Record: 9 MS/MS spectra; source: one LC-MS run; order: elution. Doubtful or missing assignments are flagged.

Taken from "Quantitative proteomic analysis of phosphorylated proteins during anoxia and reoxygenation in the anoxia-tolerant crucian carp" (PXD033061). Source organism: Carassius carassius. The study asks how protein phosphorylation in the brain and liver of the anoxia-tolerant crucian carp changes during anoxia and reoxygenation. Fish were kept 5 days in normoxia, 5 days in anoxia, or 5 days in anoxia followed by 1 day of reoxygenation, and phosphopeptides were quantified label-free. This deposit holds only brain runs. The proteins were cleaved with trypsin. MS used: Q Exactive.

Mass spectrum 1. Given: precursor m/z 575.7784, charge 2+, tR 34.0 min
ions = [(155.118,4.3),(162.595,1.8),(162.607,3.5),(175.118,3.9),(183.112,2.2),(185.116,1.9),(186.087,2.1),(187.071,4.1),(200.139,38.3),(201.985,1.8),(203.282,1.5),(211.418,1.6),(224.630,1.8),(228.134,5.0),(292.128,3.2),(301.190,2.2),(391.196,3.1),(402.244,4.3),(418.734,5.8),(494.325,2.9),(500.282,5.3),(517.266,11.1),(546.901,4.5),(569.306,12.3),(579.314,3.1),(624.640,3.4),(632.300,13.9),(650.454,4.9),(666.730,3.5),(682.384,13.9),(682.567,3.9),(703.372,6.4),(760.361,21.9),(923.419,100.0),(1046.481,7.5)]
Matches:
* NIYQDDINR (99%)
Fragment assignments: 923.419 -> y7; 200.139 -> a2; 760.361 -> y6; 632.300 -> y5; 517.266 -> y4; 228.134 -> b2; 402.244 -> y3; 175.118 -> y1; 292.128 -> YQ internal; 391.196 -> b3

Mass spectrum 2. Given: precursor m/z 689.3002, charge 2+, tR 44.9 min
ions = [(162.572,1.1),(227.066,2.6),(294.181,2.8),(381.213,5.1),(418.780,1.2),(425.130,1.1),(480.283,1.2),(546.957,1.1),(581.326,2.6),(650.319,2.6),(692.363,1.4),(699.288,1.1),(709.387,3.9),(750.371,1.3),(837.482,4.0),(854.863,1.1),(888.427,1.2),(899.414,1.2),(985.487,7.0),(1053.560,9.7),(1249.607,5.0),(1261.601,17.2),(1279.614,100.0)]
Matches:
* [Acetyl]-S[Phospho]DSEKQTVSFK (98%)
Fragment assignments: 1053.560 -> y9; 381.213 -> y3; 837.482 -> y7; 709.387 -> y6; 294.181 -> y2; 227.066 -> b2-98; 581.326 -> y5; 692.363 -> y6-17; 480.283 -> y4; 899.414 -> b8-98; 699.288 -> b6-98

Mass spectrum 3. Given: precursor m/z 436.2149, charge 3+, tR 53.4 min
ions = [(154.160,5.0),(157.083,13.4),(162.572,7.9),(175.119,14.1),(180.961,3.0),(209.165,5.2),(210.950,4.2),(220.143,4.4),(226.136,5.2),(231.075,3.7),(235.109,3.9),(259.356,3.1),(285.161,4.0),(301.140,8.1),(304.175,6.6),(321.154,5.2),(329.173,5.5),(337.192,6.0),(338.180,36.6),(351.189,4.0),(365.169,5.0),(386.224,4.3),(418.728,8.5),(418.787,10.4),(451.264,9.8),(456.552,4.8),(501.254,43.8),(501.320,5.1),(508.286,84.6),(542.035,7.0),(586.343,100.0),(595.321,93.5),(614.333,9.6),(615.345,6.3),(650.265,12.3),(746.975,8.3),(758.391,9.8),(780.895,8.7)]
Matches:
* FRQS[Phospho]ISGIYR (99%)
Fragment assignments: 595.321 -> y5; 508.286 -> y4; 501.254 -> b4-98; 338.180 -> y2; 175.119 -> y1; 758.391 -> b7-98; 451.264 -> y3; 614.333 -> b5-98; 304.175 -> b2; 226.136 -> y3^2; 321.154 -> y2-17; 351.189 -> b6-98^2

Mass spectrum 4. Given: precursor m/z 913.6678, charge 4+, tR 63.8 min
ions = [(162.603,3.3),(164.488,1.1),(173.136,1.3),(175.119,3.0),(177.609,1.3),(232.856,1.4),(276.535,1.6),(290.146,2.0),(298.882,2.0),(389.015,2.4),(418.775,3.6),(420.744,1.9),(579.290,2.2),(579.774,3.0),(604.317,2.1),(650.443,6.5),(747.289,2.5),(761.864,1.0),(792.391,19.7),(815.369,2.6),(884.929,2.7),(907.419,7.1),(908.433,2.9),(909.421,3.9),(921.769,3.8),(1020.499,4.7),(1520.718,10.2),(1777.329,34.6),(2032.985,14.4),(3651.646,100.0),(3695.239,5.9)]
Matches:
* GSYSSQHSHLGSELRPLQS[Phospho]PEHHIDPIYEDR (25%)
* GSYS[Phospho]SQHSHLGSELRPLQSPEHHIDPIYEDR (5%)
* GSYSS[Phospho]QHSHLGSELRPLQSPEHHIDPIYEDR (5%)
* GSYSSQHS[Phospho]HLGSELRPLQSPEHHIDPIYEDR (5%)
* something unlisted (60%)
Too few site-determining ions to place the modification firmly.
Fragment assignments (top candidate): 792.391 -> y6; 1520.718 -> y12; 907.419 -> y7; 1020.499 -> y8; 909.421 -> p-17^4; 175.119 -> y1; 579.290 -> y9^2; 290.146 -> y2

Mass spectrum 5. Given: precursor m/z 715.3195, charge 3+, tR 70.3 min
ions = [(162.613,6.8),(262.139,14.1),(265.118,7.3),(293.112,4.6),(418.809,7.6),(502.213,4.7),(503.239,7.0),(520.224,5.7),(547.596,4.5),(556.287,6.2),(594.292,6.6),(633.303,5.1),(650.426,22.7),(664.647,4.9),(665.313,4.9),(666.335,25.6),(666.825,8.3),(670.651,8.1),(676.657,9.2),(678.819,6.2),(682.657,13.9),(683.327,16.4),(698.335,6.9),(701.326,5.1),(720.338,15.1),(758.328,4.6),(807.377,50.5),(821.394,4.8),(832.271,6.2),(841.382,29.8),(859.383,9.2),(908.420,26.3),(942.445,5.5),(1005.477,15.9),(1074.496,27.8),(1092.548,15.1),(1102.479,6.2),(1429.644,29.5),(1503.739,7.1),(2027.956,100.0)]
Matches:
* EYLHSAGTIS[Phospho]PTSSLEEDK (99%)
Fragment assignments: 807.377 -> y7; 841.382 -> b8-18; 1074.496 -> y10-98; 908.420 -> y8; 1005.477 -> y9; 720.338 -> y6; 262.139 -> y2; 682.657 -> p-98^3; 859.383 -> b8; 265.118 -> a2; 503.239 -> y9^2; 594.292 -> y11-98^2; 520.224 -> y4; 701.326 -> b6; 633.303 -> y5; 502.213 -> y4-18; 293.112 -> b2

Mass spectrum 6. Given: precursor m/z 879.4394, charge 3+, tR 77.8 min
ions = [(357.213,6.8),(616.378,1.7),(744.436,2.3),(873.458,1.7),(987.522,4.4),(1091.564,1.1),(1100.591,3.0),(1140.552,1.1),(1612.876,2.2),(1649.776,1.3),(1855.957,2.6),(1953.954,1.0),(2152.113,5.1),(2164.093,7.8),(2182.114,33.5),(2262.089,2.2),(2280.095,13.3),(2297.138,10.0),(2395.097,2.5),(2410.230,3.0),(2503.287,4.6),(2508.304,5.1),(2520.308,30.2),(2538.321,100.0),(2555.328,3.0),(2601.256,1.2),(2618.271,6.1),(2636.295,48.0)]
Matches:
* KLDPTQS[Phospho]SSRENLLNEQGSIALR (25%)
* KLDPTQSS[Phospho]SRENLLNEQGSIALR (25%)
* KLDPTQSSS[Phospho]RENLLNEQGSIALR (25%)
* KLDPT[Phospho]QSSSRENLLNEQGSIALR (10%)
Too few site-determining ions to place the modification firmly.
Fragment assignments (top candidate): 2636.295 -> p; 2182.114 -> y20-98; 2280.095 -> y20; 2297.138 -> y21-98; 357.213 -> b3; 987.522 -> y9; 2410.230 -> y22-98; 1855.957 -> y17-98; 744.436 -> y7; 2262.089 -> y20-18; 1612.876 -> y14; 616.378 -> y6; 1649.776 -> b14; 1091.564 -> y20-98^2; 1140.552 -> y20^2; 1953.954 -> y17

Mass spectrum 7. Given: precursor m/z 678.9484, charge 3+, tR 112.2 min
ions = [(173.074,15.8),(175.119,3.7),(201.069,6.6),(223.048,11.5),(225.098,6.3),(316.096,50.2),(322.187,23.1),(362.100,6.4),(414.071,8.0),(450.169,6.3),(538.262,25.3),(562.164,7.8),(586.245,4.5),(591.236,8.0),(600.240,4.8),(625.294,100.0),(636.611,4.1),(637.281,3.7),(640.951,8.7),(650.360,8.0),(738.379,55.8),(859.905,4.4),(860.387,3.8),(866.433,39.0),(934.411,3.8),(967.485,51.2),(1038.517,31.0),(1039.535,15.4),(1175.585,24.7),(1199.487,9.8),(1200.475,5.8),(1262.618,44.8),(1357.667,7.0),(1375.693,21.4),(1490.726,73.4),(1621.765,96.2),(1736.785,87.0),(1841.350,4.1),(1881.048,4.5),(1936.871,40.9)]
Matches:
* S[Phospho]MDMDISHATQISSEFR (99%)
Fragment assignments: 625.294 -> y5; 1621.765 -> y14; 1736.785 -> y15; 1490.726 -> y13; 738.379 -> y6; 967.485 -> y8; 316.096 -> b3-98; 1262.618 -> y11; 866.433 -> y7; 1038.517 -> y9; 538.262 -> y4; 1175.585 -> y10; 322.187 -> y2; 1375.693 -> y12; 1199.487 -> b11-98; 414.071 -> b3; 562.164 -> b5-98; 1357.667 -> y12-18; 201.069 -> b2-98; 362.100 -> DMD internal; 450.169 -> b8-98^2; 225.098 -> SH internal; 600.240 -> b11-98^2; 859.905 -> y15-18^2; 860.387 -> y15-17^2; 934.411 -> y16^2; 175.119 -> y1

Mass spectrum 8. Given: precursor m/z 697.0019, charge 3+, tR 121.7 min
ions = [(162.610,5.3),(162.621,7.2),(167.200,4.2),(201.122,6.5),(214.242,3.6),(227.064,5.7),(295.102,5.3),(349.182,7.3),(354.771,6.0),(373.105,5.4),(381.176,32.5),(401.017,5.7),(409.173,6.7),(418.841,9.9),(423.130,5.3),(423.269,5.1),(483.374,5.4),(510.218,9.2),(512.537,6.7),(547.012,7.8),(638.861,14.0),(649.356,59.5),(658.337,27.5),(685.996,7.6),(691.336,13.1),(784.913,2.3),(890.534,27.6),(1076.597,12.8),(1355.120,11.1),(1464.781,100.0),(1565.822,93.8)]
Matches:
* QDS[Phospho]LTGMSLGELKPELYK (70%)
* QDSLT[Phospho]GMSLGELKPELYK (15%)
Too few site-determining ions to place the modification firmly.
Fragment assignments (top candidate): 1464.781 -> y13; 1565.822 -> y14; 649.356 -> y5; 890.534 -> y7; 638.861 -> y11^2; 1076.597 -> y9; 201.122 -> SL internal; 227.064 -> b2-17

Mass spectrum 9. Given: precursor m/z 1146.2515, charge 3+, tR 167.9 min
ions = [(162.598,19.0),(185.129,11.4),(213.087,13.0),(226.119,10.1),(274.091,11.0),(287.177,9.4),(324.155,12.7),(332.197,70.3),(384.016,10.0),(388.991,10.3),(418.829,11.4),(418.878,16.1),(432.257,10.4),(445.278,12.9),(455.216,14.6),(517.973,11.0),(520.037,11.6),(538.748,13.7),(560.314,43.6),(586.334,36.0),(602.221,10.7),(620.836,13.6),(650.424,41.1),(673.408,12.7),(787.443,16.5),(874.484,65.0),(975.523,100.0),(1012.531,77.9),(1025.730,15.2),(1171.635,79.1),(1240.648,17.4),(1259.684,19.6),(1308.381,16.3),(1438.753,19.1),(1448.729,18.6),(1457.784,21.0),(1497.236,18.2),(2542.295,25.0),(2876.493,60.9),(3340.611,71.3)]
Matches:
* LAFLPPEPTYTLLPDLESTS[Phospho]PVTSNLGASGLR (85%)
* something unlisted (15%)
Fragment assignments: 975.523 -> y10; 1171.635 -> y12; 332.197 -> b3; 874.484 -> y9; 560.314 -> y6; 586.334 -> y12^2; 1240.648 -> y13-98; 787.443 -> y8; 455.216 -> PDLE internal; 620.836 -> y13-98^2; 213.087 -> PD internal; 445.278 -> b4; 673.408 -> y7; 324.155 -> PPE internal; 185.129 -> b2; 432.257 -> y4